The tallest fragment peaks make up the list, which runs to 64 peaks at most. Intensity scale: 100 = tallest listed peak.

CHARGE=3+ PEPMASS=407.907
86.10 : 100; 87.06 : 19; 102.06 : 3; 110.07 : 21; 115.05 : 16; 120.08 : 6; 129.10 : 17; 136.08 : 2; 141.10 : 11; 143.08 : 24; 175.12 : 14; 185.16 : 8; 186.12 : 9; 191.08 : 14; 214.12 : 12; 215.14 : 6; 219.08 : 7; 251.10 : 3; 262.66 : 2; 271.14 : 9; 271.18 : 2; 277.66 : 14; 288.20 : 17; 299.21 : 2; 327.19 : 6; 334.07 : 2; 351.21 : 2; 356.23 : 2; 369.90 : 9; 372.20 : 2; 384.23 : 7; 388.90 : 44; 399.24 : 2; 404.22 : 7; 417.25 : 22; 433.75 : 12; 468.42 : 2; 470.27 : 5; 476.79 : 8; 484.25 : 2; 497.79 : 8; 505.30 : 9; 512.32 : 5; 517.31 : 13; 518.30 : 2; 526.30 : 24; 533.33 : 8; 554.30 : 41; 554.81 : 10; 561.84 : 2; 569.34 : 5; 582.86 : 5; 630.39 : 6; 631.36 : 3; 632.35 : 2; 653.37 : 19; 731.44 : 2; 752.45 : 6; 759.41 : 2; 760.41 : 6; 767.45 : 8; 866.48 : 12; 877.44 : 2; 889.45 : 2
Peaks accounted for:
ion	m/z
y1+	175.12
y2+	288.20
y3+	417.25
y4+	554.30
y4++	277.66
y5+	653.37
y5++	327.19
y6+	752.45
y7+	866.48
y7++	433.75
y8++	554.81
b2+	356.23
b3+	470.27
b4+	569.34
y2-NH3+	271.18
y3-H2O+	399.24
int NV-CO	186.12
int NV	214.12
L/I immonium	86.10
N immonium	87.06
E immonium	102.06
H immonium	110.07
Peptide call: IK(+114.04)NVVHELR (secure, 99%)
Theoretical neutral mass: 1220.6990 Da
Cleavages seen: 8 of 8
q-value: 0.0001
Protein: Cytoplasmic dynein 1 heavy chain 1 (Dync1h1, Q9JHU4)
Protein positions: 953-961
Taxon: Mus musculus
Neutral mass: 1220.699 Da
Stretches of unproven order: none

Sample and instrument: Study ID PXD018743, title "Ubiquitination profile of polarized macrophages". Derived from Mus musculus. The sample: material: macrophages; treatment: lipopolysaccharide; extract: K-ε-GG ubiquitin remnant peptide enrichment. The sample was digested using trypsin. The mass spectrometer used was Q Exactive, with HCD as the fragmentation method.